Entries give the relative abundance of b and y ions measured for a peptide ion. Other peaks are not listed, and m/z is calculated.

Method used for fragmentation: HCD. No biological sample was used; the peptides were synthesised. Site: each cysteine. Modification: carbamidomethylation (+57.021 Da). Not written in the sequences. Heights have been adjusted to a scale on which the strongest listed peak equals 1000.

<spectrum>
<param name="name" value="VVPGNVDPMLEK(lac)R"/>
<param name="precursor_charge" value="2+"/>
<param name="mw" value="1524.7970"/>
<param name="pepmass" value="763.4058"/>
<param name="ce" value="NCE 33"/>
<mzs>1327.667 1230.615 1173.593 1059.550 960.482 845.455 748.402 713.872 664.337 617.362 504.278 467.261 423.231 375.235 199.144 175.119</mzs>
<intensities>155 91 50 65 280 1000 33 9 223 27 31 10 27 77 24 119</intensities>
<label>"y11" "y10" "y9" "y8" "y7" "y6" "y5" "y12²⁺" "y11²⁺" "y4" "y3" "b5" "y6²⁺" "y2" "b2" "y1"</label>
</spectrum>

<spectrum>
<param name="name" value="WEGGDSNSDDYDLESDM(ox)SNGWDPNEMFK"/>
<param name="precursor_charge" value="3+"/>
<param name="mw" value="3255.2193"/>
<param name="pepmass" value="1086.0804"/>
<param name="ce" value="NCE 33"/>
<mzs>1341.450 1324.563 1237.531 1123.488 765.360 545.199 294.181 147.113</mzs>
<intensities>329 245 250 255 1000 202 281 240</intensities>
<label>"b12" "y11" "y10" "y9" "y6" "b5" "y2" "y1"</label>
</spectrum>

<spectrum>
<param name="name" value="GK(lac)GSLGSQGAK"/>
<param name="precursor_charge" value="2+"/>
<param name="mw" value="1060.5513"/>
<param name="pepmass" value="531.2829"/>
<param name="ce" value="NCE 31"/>
<mzs>844.416 804.421 747.400 572.304 547.283 502.772 490.262 403.230 402.714 315.166 275.171 274.145 258.145 218.150 147.113</mzs>
<intensities>3 1000 131 2 291 55 90 58 11 82 180 14 764 112 483</intensities>
<label>"b9" "y9" "y8" "b6" "y6" "y10²⁺" "y5" "y4" "y9²⁺" "b3" "y3" "y6²⁺" "b2" "y2" "y1"</label>
</spectrum>

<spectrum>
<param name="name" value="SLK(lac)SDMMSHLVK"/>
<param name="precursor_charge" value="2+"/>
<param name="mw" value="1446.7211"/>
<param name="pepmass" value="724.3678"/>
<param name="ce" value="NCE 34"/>
<mzs>1301.623 1247.612 1202.554 1089.470 1047.496 960.464 845.437 714.397 624.310 583.356 496.324 488.271 401.239 359.265 246.181 201.123 147.113</mzs>
<intensities>52 461 45 26 1000 331 226 149 181 209 167 33 464 90 178 223 292</intensities>
<label>"b11" "y10" "b10" "b9" "y9" "y8" "y7" "y6" "y10²⁺" "y5" "y4" "b4" "b3" "y3" "y2" "b2" "y1"</label>
</spectrum>

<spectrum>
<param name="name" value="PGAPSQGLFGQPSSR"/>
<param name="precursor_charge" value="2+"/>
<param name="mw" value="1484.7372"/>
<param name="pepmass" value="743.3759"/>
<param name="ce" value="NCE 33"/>
<mzs>1388.692 1260.633 1163.580 1076.548 1040.516 948.490 891.468 855.436 778.384 708.367 631.316 630.820 595.283 574.294 538.262 446.238 446.236 410.203 349.183 323.171 262.151 226.119 175.119 155.081</mzs>
<intensities>17 198 123 120 31 406 101 80 427 20 1000 122 15 64 25 600 600 62 38 69 42 529 257 577</intensities>
<label>"y14" "y12" "y11" "y10" "b11" "y9" "y8" "b9" "y7" "b8" "y6" "y12²⁺" "b7" "y5" "b6" "y8²⁺" "y4" "b5" "y3" "b4" "y2" "b3" "y1" "b2"</label>
</spectrum>

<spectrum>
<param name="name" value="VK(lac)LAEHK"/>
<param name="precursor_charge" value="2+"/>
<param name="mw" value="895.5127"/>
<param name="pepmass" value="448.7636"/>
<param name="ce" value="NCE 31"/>
<mzs>797.452 750.414 613.356 597.336 484.313 484.251 413.276 413.214 399.229 375.711 300.192 299.171 284.172 147.113</mzs>
<intensities>390 35 33 1000 17 296 117 117 287 14 529 1 354 173</intensities>
<label>"y6" "b6" "b5" "y5" "b4" "y4" "b3" "y3" "y6²⁺" "b6²⁺" "b2" "y5²⁺" "y2" "y1"</label>
</spectrum>

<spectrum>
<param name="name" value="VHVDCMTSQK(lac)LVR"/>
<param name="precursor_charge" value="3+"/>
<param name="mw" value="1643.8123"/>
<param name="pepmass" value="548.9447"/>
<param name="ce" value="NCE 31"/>
<mzs>1034.566 903.526 843.349 802.478 715.446 704.850 611.261 587.388 529.723 517.787 452.267 451.230 401.743 387.271 358.227 336.203 294.197 274.187 237.135 226.119 175.119</mzs>
<intensities>2 462 9 991 369 5 14 713 11 33 44 207 152 675 100 116 113 355 605 114 1000</intensities>
<label>"y8" "y7" "b7" "y6" "y5" "y11²⁺" "b5" "y4" "b9²⁺" "y8²⁺" "y7²⁺" "b4" "y6²⁺" "y3" "y5²⁺" "b3" "y4²⁺" "y2" "b2" "b4²⁺" "y1"</label>
</spectrum>

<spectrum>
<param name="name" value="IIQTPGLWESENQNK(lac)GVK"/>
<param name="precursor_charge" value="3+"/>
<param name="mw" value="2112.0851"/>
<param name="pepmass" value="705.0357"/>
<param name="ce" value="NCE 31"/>
<mzs>1657.818 1390.660 1204.580 1075.538 1038.562 988.506 943.966 934.463 909.519 905.952 879.936 859.463 829.413 780.886 745.420 723.440 695.833 617.362 610.356 602.794 553.334 538.273 503.319 456.282 430.235 355.234 309.184 303.203 246.181 227.175 152.105 147.113</mzs>
<intensities>15 98 202 701 119 219 120 54 110 31 88 721 384 48 339 354 51 522 111 23 7 150 188 240 15 448 29 468 112 616 14 1000</intensities>
<label>"y14" "y11" "y10" "y9" "b9" "y8" "y16²⁺" "b16²⁺" "b8" "b15²⁺" "y15²⁺" "y7" "y14²⁺" "y13²⁺" "y6" "b7" "y11²⁺" "y5" "b6" "y10²⁺" "b5" "y9²⁺" "y4" "b4" "y7²⁺" "b3" "y5²⁺" "y3" "y2" "b2" "y3²⁺" "y1"</label>
</spectrum>

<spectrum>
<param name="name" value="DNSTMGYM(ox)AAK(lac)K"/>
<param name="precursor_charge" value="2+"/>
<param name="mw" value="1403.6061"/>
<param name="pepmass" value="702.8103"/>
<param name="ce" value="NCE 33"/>
<mzs>1175.543 1088.511 987.464 987.355 856.423 799.402 636.339 494.236 489.303 428.715 418.266 418.157 347.229 317.109 230.077 147.113</mzs>
<intensities>153 252 488 10 1000 169 216 58 275 15 251 39 428 121 624 210</intensities>
<label>"y10" "y9" "y8" "b9" "y7" "y6" "y5" "y8²⁺" "y4" "y7²⁺" "y3" "b4" "y2" "b3" "b2" "y1"</label>
</spectrum>

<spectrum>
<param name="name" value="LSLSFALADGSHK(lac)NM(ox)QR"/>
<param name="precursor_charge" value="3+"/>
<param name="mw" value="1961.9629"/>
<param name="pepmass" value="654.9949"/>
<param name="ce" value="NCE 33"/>
<mzs>1231.548 1160.511 1045.484 901.431 825.389 781.873 764.372 708.338 700.364 672.820 616.278 580.759 564.256 523.246 314.207 303.178 201.123 175.119</mzs>
<intensities>461 316 313 241 599 410 238 479 182 481 466 295 287 345 812 154 1000 958</intensities>
<label>"y10" "y9" "y8" "y6" "y14²⁺" "y13²⁺" "y5" "y12²⁺" "b13²⁺" "y11²⁺" "y10²⁺" "y9²⁺" "y4" "y8²⁺" "b3" "y2" "b2" "y1"</label>
</spectrum>

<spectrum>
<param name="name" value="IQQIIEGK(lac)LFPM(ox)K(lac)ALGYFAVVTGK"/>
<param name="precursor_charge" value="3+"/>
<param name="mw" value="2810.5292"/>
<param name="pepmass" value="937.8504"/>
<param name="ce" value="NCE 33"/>
<mzs>1569.834 1325.746 1242.709 1125.630 1095.641 1054.593 982.557 941.509 884.488 785.421 725.419 721.424 596.377 574.356 503.319 483.293 404.250 370.208 305.182 242.150 204.134 147.113</mzs>
<intensities>328 269 160 328 225 596 352 1000 224 753 123 303 301 184 294 557 818 923 765 887 443 249</intensities>
<label>"y14" "y12" "b10" "y11" "b9" "y10" "b8" "y9" "y8" "y14²⁺" "b6" "y7" "b5" "y6" "y5" "b4" "y4" "b3" "y3" "b2" "y2" "y1"</label>
</spectrum>